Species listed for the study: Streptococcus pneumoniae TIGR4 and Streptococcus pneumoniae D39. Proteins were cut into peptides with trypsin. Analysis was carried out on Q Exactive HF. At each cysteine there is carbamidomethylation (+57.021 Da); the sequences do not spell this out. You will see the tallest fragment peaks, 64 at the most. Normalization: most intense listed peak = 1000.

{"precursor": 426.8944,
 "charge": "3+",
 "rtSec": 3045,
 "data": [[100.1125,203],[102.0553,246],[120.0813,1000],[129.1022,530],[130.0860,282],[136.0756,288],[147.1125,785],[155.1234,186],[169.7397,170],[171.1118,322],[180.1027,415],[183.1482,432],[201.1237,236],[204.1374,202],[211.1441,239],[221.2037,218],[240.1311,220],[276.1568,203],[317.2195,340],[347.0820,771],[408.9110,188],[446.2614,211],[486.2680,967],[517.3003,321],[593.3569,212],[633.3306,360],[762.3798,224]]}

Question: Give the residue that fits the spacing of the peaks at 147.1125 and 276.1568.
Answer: The gap comes to 129.0443. The residue that fits is glutamate (E), residue mass 129.0426.

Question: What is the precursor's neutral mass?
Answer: Result 1277.661 Da; calc: (m/z − 1.00728) × 3.

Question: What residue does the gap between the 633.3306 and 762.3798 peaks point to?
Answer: They sit 129.0492 apart, and that matches glutamate (E) (residue mass 129.0426).

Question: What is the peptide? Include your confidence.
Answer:
1. IRTDFEAVAEK, 99%

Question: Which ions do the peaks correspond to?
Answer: 102.0553 [Imm-E], 120.0813 [Imm-F], 129.1022 [y1-H2O], 130.0860 [y1-NH3], 147.1125 [y1], 171.1118 [int. AV], 276.1568 [y2], 446.2614 [y4], 486.2680 [b4], 517.3003 [y5], 633.3306 [b5], 762.3798 [b6]